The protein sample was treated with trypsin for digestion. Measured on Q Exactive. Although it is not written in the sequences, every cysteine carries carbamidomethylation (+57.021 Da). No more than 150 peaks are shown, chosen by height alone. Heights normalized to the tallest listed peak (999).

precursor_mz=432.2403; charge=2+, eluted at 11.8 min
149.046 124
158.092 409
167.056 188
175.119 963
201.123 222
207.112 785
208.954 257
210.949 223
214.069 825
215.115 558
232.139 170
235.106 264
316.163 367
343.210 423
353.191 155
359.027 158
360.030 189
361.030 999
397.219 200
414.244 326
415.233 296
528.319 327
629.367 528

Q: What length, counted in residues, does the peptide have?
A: Its length is 8 residues.

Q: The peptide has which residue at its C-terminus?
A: Arginine, written R.

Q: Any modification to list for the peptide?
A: No modification to report.

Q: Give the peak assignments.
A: {"158.092": "y1-NH3", "175.119": "y1", "207.112": "a2", "235.106": "b2", "343.210": "y3", "528.319": "y5", "629.367": "y6"}

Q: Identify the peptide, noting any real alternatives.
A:
* SFTGKPAR	0.99

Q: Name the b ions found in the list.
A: b2.

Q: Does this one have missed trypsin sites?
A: None were missed.

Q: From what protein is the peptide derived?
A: Nitronate monooxygenase (A4S10_01993, A0AA44RL44), residues 279 to 286; the same sequence is also encoded elsewhere (other genes: 6).